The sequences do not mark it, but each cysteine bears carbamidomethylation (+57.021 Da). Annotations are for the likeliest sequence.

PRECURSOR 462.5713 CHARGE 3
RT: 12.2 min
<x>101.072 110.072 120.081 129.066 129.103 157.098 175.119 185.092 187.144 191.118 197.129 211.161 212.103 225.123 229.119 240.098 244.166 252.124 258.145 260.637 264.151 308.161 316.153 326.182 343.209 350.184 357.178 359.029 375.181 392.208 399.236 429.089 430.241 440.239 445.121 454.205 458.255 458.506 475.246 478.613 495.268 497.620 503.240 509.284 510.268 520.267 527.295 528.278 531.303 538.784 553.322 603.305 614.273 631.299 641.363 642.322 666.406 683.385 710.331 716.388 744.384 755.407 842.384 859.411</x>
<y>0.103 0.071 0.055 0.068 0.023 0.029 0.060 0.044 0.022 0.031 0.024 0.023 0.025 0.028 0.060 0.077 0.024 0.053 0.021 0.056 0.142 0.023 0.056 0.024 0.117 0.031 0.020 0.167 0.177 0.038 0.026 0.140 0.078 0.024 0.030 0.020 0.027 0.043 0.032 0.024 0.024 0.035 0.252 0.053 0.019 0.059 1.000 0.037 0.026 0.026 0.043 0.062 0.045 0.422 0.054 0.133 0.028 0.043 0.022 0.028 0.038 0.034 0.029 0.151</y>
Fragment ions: y1 +R 175.119, y3 +PA 343.209, y4 +S 430.241, y5 +P 527.295, y5^2 264.151, y6 +D 642.322, y7 +L 755.407, b3 +RSM 375.181, b4 +Q 503.240, b4^2 252.124, b5 +Q 631.299, b5^2 316.153, b6 +L 744.384, b7 +D 859.411, y3-17 326.182, y5-18 509.284, y5-17 510.268, b5-17 614.273, b7-17 842.384, a4 475.246, a5 603.305, a6 716.388, int(PS-28) 157.098, int(PS) 185.092, int(LD) 229.119, int(QLD) 357.178, immonium Q 101.072
Likeliest peptide: RSMQQLDPSPAR
Conf.: 99%
Other possibilities: none in contention
Calculated monoisotopic mass: 1384.6881 Da
Precursor error: +2.8 ppm
Explained intensity: 68%
Cleavages seen: 8 of 11

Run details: Species: Homo sapiens. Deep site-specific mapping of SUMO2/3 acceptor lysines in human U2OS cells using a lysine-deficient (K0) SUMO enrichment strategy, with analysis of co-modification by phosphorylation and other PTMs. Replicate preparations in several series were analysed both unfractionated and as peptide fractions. Sample conditions: strain: U2OS; material: cells; method: Q Exactive HF; fraction: F5. enzyme=trypsin. MS2 fragmentation method: HCD.